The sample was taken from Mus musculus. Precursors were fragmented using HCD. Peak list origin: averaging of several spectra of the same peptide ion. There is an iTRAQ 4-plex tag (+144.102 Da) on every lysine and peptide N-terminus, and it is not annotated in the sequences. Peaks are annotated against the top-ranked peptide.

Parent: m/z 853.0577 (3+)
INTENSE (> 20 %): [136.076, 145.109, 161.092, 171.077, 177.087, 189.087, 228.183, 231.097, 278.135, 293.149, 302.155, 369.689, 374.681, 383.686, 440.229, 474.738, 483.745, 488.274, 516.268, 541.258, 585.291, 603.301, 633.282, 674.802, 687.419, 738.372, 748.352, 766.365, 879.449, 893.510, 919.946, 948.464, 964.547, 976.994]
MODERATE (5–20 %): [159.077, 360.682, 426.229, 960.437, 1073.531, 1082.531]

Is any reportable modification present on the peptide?
Yes, it is modified: phosphorylation on S9.

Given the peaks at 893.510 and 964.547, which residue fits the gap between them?
Difference 71.037, in line with alanine (A) (residue mass 71.037).

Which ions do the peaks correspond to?
177.087,y2
278.135,y3
893.510,y7
964.547,y8
516.268,b3
603.301,b4
302.155,b4++
766.365,b5
383.686,b5++
879.449,b6
440.229,b6++
483.745,b7++
541.258,b8++
159.077,y2-H2O
585.291,b4-H2O
293.149,b4-H2O++
748.352,b5-H2O
374.681,b5-H2O++
948.464,b7-H2O
474.738,b7-H2O++
633.282,b10-H3PO4++
919.946,b14-H3PO4++
488.274,a3
738.372,a5
161.092,internal TS-CO
171.077,internal TS-H2O
189.087,internal TS
231.097,internal TE
136.076,Imm-Y
145.109,cleaved tag

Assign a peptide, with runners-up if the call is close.
FSHSYLSDS[+79.9663]DTEAKLTETSA - 85%; or FSHSYLS[+79.9663]DSDTEAKLTETSA - 5%; or FSHSYLSDSDT[+79.9663]EAKLTETSA - 5%